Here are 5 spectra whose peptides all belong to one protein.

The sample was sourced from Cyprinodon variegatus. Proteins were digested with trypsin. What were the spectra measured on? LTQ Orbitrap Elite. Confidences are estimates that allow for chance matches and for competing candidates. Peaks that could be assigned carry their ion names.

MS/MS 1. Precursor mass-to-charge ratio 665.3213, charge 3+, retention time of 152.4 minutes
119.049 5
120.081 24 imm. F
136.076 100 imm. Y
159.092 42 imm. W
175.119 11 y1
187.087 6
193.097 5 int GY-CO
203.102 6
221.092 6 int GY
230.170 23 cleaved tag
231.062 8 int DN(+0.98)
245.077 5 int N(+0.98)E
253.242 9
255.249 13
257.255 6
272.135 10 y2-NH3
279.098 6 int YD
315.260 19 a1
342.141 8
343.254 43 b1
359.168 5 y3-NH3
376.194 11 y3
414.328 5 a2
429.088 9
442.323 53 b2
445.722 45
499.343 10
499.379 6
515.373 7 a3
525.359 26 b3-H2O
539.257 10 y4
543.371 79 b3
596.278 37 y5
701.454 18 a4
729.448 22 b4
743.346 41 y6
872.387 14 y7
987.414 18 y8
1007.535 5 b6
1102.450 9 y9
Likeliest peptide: (+229.16)-LVTWYDN(+0.98)EFGYSNR, almost certain, 99%

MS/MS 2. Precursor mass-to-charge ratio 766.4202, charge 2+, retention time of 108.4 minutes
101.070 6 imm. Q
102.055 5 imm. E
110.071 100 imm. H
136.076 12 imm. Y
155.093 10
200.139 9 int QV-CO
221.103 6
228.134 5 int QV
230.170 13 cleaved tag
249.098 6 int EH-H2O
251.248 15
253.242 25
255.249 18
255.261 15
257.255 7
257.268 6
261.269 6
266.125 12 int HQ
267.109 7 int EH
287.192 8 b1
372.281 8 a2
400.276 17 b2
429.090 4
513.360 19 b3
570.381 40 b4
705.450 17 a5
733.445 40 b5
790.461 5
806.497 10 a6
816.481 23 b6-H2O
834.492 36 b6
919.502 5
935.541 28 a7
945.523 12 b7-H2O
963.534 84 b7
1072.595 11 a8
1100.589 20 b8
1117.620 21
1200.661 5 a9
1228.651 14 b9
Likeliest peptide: (+229.16)-GILGYTEHQVVS, almost certain, 99%

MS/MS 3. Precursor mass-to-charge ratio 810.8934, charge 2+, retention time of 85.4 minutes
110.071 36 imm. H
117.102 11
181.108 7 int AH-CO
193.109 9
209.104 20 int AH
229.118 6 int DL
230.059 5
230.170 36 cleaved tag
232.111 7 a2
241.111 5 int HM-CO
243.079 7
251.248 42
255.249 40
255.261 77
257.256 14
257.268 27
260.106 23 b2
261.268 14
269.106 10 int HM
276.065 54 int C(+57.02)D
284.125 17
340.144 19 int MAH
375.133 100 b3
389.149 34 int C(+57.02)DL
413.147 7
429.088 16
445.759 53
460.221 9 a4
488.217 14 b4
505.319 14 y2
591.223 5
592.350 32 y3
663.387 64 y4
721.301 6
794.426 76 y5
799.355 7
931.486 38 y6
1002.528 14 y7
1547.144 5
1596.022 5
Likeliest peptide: VC(+57.02)DLMAHMASK(+229.16)E, almost certain, 99%

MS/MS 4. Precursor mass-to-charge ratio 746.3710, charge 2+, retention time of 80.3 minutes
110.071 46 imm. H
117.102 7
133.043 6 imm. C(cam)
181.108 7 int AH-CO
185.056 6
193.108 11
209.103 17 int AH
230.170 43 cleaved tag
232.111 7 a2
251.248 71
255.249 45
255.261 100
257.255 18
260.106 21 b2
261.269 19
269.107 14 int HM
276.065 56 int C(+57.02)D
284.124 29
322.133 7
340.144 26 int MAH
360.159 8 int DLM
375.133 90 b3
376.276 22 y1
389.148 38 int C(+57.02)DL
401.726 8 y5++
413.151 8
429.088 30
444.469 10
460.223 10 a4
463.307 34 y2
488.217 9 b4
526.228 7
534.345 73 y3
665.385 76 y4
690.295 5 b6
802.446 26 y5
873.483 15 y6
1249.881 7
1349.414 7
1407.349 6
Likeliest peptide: VC(+57.02)DLMAHMASK(+229.16), almost certain, 99%

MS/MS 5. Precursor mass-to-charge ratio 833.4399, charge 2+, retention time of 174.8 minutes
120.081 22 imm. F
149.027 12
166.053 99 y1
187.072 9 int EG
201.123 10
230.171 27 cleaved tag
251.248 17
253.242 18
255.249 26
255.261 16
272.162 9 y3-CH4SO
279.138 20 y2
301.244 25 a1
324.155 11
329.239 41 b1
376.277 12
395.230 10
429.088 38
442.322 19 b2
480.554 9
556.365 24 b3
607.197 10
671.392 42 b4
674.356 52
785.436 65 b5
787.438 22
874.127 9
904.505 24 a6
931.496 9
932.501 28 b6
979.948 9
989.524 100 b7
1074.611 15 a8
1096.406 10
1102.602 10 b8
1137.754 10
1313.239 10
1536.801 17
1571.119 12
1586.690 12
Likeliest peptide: (+229.16)-VINDNFGIVEGLM(+15.99), almost certain, 99%

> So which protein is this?
Glyceraldehyde-3-phosphate dehydrogenase (A0A3Q2G876).

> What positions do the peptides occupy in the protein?
VINDNFGIVEGLM (161-173), GILGYTEHQVVS (270-281), LVTWYDNEFGYSNR (308-321), VCDLMAHMASK (322-332), VCDLMAHMASKE (322-333).

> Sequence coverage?
15% coverage, from 51 of 333 residues.